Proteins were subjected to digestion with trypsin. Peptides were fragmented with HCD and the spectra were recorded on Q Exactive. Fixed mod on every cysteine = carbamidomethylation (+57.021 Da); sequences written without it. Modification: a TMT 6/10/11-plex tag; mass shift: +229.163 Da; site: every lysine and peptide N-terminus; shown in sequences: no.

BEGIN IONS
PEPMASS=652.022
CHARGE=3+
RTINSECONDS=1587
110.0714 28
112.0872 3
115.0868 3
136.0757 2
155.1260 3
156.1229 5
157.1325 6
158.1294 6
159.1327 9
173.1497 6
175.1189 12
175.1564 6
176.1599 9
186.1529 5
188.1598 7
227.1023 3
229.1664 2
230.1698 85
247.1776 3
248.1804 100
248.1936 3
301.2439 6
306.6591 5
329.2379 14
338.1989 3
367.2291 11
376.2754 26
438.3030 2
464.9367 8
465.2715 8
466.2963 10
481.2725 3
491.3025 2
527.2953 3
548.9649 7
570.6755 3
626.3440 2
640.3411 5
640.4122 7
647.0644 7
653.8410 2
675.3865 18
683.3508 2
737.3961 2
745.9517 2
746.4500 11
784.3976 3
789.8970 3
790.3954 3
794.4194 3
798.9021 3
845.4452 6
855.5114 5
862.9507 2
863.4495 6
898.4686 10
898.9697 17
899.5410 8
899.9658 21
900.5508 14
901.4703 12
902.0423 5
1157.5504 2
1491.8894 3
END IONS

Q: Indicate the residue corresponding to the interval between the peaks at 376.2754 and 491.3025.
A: The gap equals 115.0271 and corresponds to aspartate (D), which has a residue mass of 115.0269.

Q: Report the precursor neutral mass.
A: Evaluating 3 × (m/z − 1.00728) gives 1953.044 Da.

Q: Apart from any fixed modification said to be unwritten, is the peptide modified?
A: No, none.

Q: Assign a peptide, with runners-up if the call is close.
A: HNMATLRPEPSDK
Confidence in the match: 0.99

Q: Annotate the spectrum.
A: 230.1698 -> intact tag | 110.0714 -> imm(H) | 376.2754 -> y1 | 675.3865 -> y4 | 367.2291 -> b1 | 640.3411 -> b9^2+ | 306.6591 -> b3^2+ | 338.1989 -> y4^2+ | 790.3954 -> b12^2+ isotope | 794.4194 -> y12^2+ | 784.3976 -> b5 | 527.2953 -> b7^2+ | 789.8970 -> b12^2+ | 112.0872 -> imm(R-NH3) | 481.2725 -> b2 | 683.3508 -> b4 | 491.3025 -> y2 | 737.3961 -> y11^2+

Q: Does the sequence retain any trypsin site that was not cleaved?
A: The peptide contains none.

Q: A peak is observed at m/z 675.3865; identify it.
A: m/z 675.3865, ion y4, the last 4 residues (PSDK), charge 1+.